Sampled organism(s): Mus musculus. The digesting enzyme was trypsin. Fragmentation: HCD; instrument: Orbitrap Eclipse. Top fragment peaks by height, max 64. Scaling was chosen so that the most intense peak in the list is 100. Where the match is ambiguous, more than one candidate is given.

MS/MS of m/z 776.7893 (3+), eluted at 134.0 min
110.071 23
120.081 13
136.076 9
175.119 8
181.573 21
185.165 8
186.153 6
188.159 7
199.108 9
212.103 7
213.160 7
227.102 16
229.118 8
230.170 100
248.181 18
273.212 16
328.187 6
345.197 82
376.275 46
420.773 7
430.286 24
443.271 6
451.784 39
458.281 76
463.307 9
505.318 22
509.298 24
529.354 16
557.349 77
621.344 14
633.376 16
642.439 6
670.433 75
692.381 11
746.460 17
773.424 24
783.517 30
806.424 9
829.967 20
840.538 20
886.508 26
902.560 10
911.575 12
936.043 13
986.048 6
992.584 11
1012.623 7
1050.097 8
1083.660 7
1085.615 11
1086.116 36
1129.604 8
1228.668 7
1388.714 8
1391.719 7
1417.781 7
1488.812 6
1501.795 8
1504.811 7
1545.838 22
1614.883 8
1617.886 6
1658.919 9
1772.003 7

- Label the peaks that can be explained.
  LV-CO internal 185.165
LV internal 213.160
VE internal 229.118
cleaved tag 230.170
b1 345.197
y1 376.275
a2 430.286
y5-NH3++ 443.271
y5++ 451.784
b2 458.281
y2 505.318
y6++ 509.298
a3 529.354
b3 557.349
y3 633.376
a4 642.439
b4 670.433
y4 746.460
y12++ 773.424
b5 783.517
y13++ 829.967
b6 840.538
y14++ 886.508
y5 902.560
b7 911.575
y15++ 936.043
y16++ 992.584
b8 1012.623
b9 1083.660
y7-NH3 1129.604
y8-NH3 1228.668
y10 1417.781
y11 1488.812
y12 1545.838
y13 1658.919
y14 1772.003

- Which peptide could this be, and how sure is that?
  (tmt)-DLVLLGATAVEDRLQEK(tmt), 99%